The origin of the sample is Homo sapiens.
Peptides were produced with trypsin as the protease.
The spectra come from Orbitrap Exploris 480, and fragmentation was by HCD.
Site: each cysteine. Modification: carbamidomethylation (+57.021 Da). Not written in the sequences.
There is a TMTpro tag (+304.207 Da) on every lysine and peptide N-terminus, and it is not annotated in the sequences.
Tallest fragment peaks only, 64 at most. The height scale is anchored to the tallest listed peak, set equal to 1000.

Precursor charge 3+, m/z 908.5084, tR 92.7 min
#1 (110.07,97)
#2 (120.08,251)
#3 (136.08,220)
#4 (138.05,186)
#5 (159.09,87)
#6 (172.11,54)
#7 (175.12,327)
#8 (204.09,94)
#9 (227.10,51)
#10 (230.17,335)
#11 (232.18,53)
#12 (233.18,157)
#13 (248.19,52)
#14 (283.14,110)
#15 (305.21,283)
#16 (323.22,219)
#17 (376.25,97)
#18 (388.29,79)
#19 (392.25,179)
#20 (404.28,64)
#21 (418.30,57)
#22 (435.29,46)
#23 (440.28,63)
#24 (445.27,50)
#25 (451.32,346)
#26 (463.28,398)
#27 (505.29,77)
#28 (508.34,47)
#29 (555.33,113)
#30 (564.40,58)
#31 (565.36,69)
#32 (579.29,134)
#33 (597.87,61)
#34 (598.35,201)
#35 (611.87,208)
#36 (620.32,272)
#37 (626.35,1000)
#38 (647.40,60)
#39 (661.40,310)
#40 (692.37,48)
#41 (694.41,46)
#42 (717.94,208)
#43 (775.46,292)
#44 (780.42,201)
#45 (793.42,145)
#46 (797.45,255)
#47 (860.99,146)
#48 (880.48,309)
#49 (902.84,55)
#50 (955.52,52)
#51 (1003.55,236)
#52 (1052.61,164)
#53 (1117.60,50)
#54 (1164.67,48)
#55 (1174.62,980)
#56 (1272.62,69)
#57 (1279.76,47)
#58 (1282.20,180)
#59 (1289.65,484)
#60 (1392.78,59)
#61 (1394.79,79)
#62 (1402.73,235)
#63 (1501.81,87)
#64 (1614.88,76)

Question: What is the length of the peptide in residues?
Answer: A total of 19 residues.

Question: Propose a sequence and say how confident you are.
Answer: AEN(deam)GKLVIN(deam)GNPITIFQER
Assignment confidence: 99%

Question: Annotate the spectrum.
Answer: 175.12 y1, 579.29 y4, 692.37 y5, 793.42 y6, 1003.55 y8, 1117.60 y9, 1174.62 y10, 1289.65 y11, 1402.73 y12, 1501.81 y13, 1614.88 y14, 1052.61 y16++, 376.25 b1, 505.29 b2, 620.32 b3, 555.33 b5++, 611.87 b6++, 661.40 b7++, 717.94 b8++, 775.46 b9++, 860.99 b11++, 1272.62 y11-NH3, 902.84 p-NH3+++, 120.08 Imm-F, 305.21 tag ion

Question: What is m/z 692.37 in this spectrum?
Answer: Identity of m/z 692.37: y5 - the last 5 residues (IFQER), charge 1+.